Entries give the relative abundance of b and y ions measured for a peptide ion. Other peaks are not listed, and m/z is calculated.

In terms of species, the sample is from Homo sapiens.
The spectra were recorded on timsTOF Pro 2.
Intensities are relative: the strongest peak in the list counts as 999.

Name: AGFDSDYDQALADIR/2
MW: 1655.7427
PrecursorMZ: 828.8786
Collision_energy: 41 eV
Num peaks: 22
276.134 318 b3
288.203 337 y2
391.161 527 b4
403.230 544 y3
474.267 279 y4
478.193 75 b5
587.351 720 y5
593.220 681 b6
658.388 311 y6
756.284 72 b7
786.447 999 y7
871.310 210 b8
901.474 468 y8
999.369 190 b9
1064.537 285 y9
1070.406 465 b10
1179.564 442 y10
1183.490 105 b11
1254.527 203 b12
1266.596 141 y11
1381.623 249 y12
1585.713 98 y14

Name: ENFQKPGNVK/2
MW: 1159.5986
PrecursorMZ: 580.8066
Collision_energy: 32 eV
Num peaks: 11
244.093 249 b2
360.224 302 y3
391.161 465 b3
417.246 347 y4
514.298 999 y5
519.220 140 b4
642.393 498 y6
647.315 453 b5
770.452 347 y7
917.520 25 y8
1014.500 193 b9

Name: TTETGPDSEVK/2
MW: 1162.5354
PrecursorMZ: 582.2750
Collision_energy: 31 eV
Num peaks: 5
577.283 775 y5
674.336 711 y6
731.357 480 y7
832.405 999 y8
961.447 307 y9